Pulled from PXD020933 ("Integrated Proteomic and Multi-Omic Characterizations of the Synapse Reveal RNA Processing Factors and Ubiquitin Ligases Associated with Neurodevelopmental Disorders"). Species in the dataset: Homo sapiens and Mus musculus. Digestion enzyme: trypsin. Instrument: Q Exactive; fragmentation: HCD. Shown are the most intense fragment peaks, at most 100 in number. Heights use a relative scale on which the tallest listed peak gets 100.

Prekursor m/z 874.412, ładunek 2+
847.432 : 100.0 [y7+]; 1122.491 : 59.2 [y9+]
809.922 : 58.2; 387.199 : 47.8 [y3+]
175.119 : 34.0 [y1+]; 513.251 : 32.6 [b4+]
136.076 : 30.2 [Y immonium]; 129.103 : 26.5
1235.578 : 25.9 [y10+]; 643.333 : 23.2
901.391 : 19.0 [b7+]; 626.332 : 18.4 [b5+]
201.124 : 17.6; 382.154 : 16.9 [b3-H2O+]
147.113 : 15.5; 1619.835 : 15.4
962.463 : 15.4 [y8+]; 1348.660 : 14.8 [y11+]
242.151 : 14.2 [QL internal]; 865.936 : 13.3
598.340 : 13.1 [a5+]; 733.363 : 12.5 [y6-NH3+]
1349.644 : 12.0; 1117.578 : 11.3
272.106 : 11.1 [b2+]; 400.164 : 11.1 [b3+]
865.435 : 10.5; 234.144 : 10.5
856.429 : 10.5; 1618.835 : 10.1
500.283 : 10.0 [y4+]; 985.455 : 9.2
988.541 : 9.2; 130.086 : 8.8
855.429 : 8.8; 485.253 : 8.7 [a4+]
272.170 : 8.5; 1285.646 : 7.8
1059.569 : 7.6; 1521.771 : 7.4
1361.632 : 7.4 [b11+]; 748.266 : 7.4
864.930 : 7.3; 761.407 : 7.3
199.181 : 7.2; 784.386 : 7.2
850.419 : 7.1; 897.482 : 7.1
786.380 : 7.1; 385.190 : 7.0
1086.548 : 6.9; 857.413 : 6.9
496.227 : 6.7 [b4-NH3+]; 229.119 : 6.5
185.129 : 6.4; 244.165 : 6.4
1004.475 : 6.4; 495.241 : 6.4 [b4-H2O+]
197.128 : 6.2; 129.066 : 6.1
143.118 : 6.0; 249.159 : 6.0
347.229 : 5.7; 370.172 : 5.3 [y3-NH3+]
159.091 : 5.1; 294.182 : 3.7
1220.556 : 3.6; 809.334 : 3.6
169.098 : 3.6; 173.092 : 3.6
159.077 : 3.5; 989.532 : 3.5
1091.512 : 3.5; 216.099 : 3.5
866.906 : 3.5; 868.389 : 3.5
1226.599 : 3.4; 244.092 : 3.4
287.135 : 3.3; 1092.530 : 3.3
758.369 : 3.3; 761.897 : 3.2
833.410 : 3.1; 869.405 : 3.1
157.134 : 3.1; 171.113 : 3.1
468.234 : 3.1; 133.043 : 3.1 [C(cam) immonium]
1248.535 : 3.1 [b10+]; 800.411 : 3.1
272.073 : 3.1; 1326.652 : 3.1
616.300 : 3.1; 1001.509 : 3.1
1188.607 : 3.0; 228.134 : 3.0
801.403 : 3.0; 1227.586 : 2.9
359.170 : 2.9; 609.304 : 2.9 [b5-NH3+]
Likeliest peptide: C[Pyro-carbamidomethyl]KQLIC[Carbamidomethyl]DPSYIPDR
Est. probability: 75%
Other contenders: none of these (prob. 25%)
Precursor neutral mass: 1746.809 Da